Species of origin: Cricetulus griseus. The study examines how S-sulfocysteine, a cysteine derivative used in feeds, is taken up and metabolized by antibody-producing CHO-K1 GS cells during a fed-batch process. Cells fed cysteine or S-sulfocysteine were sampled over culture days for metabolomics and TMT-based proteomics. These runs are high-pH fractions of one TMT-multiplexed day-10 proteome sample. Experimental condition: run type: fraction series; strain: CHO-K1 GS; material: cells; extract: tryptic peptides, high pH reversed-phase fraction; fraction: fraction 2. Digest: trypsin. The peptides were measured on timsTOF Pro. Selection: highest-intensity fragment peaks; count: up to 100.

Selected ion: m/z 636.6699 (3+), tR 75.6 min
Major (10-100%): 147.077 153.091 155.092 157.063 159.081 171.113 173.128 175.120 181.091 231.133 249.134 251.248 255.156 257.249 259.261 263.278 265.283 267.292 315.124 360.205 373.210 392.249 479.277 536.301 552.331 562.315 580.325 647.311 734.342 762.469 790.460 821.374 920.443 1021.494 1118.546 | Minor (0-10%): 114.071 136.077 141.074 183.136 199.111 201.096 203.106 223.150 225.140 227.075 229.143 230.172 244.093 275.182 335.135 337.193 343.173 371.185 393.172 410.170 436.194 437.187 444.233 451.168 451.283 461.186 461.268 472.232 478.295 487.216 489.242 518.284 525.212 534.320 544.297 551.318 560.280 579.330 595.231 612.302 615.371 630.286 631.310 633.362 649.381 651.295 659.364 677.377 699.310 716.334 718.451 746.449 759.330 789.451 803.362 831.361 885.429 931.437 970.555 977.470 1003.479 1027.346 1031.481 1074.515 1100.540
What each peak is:
m/z 175.120: y1
m/z 360.205: y3
m/z 489.242: y4
m/z 560.280: y5
m/z 647.311: y6
m/z 734.342: y7
m/z 821.374: y8
m/z 920.443: y9
m/z 1021.494: y10
m/z 1118.546: y11
m/z 392.249: b1
m/z 479.277: b2
m/z 580.325: b3
m/z 677.377: b4
m/z 790.460: b5
m/z 343.173: y3-NH3
m/z 630.286: y6-NH3
m/z 716.334: y7-H2O
m/z 803.362: y8-H2O
m/z 1003.479: y10-H2O
m/z 1100.540: y11-H2O
m/z 461.268: b2-H2O
m/z 562.315: b3-H2O
m/z 659.364: b4-H2O
m/z 970.555: b7-H2O
m/z 451.283: a2
m/z 552.331: a3
m/z 649.381: a4
m/z 762.469: a5
Sequences that fit: {"[TMTpro]-SSTPLPTVSSSAENAR": "99%"}
Modifications: a TMTpro tag on the N-terminus | Molecular formula: C73[13C]7H135N21[15N]2O30 | Mass error: -2.2 ppm | Matched intensity: 39% | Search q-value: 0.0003 | Residues the ladder does not order: N14-A15